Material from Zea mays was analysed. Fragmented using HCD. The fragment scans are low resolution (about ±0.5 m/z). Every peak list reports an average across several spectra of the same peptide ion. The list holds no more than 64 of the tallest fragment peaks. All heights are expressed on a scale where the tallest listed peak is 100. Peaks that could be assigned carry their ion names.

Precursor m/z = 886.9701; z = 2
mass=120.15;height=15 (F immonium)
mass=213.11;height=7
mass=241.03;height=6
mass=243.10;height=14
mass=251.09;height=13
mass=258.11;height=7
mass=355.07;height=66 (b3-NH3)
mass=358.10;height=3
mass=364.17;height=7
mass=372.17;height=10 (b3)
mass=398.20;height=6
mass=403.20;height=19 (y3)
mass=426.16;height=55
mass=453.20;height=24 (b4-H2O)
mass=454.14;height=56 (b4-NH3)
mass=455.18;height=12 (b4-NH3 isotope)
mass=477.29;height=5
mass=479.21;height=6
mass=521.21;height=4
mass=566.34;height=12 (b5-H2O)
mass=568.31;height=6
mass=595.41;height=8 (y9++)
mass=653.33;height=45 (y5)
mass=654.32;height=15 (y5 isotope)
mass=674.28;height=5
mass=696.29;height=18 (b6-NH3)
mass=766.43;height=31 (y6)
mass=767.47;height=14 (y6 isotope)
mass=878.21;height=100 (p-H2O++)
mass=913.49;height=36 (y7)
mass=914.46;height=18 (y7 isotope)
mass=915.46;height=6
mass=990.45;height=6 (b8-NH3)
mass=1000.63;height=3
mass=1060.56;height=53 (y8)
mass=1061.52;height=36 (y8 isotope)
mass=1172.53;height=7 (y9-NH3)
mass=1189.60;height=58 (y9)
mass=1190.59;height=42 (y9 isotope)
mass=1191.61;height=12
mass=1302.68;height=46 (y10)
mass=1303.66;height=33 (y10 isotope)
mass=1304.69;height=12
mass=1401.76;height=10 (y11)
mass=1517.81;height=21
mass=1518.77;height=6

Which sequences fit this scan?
{"QQDVLEFFLHLIDR": "99%"}

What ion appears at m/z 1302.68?
The peak at m/z 1302.68 is y10: the last 10 residues (LEFFLHLIDR), charge 1+.

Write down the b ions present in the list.
b3.

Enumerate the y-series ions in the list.
y3, y5, y6, y7, y8, y9, y10 and y11.

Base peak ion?
The signal at m/z 878.21 is annotated p-H2O++: the whole peptide after loss of water.